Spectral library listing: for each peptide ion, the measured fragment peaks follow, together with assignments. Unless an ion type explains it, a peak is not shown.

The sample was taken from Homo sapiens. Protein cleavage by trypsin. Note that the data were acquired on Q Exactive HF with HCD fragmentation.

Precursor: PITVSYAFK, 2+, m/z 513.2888
120.0810	21	imm(F)
129.1023	27	y1-H2O+
130.0863	18	y1-NH3+
136.0757	21	imm(Y)
147.1127	25	y1+
173.1283	7	internal-TV-CO
183.1491	100	a2+
187.1072	4	internal-VS
201.1231	17	internal-TV
211.1438	22	b2+
215.1388	7	internal-IT
251.1017	5	internal-SY
270.1444	5	internal-TVS-H2O
288.1575	4	internal-TVS
294.1808	28	y2+
312.1914	9	b3+
322.1397	10	internal-SYA
365.2172	14	y3+
528.2822	9	y4+
615.3132	20	y5+
714.3804	10	y6+
815.4288	45	y7+
928.5142	10	y8+
Estimated confidence: confident

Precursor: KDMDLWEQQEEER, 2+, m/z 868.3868
175.1189	40	y1+
226.1181	24	b2-H2O+
227.1020	53	b2-NH3+
244.1295	35	b2+
304.1612	43	y2+
357.1593	11	b3-H2O+
362.1015	19	internal-DMD
375.1689	21	b3+
433.2048	20	y3+
444.1904	17	internal-WEQ
472.1828	17	b4-H2O+
473.1711	14	b4-NH3+
490.1963	52	b4+
562.2446	16	y4+
575.2836	13	a5+
585.2724	9	b5-H2O+
603.2808	29	b5+
690.3052	26	y5+
761.3655	11	a6+
789.3583	17	b6+
800.3544	10	y6-H2O+
801.3387	11	y6-NH3+
818.3617	48	y6+
859.8751	33	precursor-NH3++
918.4025	10	b7+
929.3882	9	y7-H2O+
947.4053	91	y7+
1133.4854	100	y8+
1246.5687	54	y9+
1361.5997	25	y10+
1492.6357	26	y11+
1607.6572	30	y12+
Estimated confidence: confident

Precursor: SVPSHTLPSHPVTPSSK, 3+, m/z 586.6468
129.1023	51	y1-H2O+
130.0861	21	y1-NH3+
147.1129	34	y1+
159.1129	57	a2+
187.1065	13	b2+
358.2047	34	y7++
418.2303	29	y4+
518.7673	11	y10++
519.2781	32	y5+
524.6103	33	y15+++
619.3240	30	internal-PSHPVT
694.3704	13	y13++
715.3973	52	y7+
906.4535	100	b9+
1036.5370	24	y10+
Estimated confidence: confident

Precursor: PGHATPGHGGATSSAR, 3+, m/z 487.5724
127.0867	3	a2+
155.0820	6	b2+
167.0925	7	internal-GH-CO
175.1189	12	y1+
195.0876	21	internal-GH
209.1034	15	internal-HA
264.1455	5	a3+
266.1253	8	internal-GHA
292.1400	23	b3+
310.1507	5	internal-HAT
335.1824	4	a4+
349.1604	7	internal-PGHG
363.1756	7	b4+
367.1732	6	internal-GHAT
378.1824	11	b8++
406.6941	5	b9++
420.2200	9	y4+
422.2066	40	y9++
435.2029	6	b10++
436.2133	37	y14+++
446.2140	12	b5-H2O+
450.7154	8	y10++
455.2186	13	y15+++
464.2251	17	b5+
481.5681	9	precursor-H2O+++
490.2403	10	y11-H2O++
499.2436	56	y11++
521.2653	19	y5+
540.7620	4	y12-H2O++
549.7681	22	y12++
576.2806	17	y13-H2O++
585.2870	6	y13++
592.3062	9	y6+
600.2881	12	b7-H2O+
618.2985	13	b7+
649.3257	29	y7+
682.3263	5	y15++
688.3350	4	y8-H2O+
706.3472	100	y8+
843.4028	5	y9+
900.4242	6	y10+
997.4825	14	y11+
Estimated confidence: confident

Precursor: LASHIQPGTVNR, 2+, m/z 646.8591
157.1089	8	y1-H2O+
157.1333	8	a2+
175.1189	41	y1+
185.1283	10	b2+
338.1818	12	internal-SHI
381.2237	22	a4+
391.2087	12	b4-H2O+
409.2191	37	b4+
494.3085	16	a5+
511.2802	19	y9++
522.3032	28	b5+
546.3047	8	y5+
554.7973	16	y10++
590.3160	9	y11++
626.3190	8	y6-NH3+
643.3523	100	y6+
650.3583	16	b6+
753.3925	7	y7-H2O+
754.3860	16	y7-NH3+
771.4100	63	y7+
884.4959	47	y8+
Estimated confidence: confident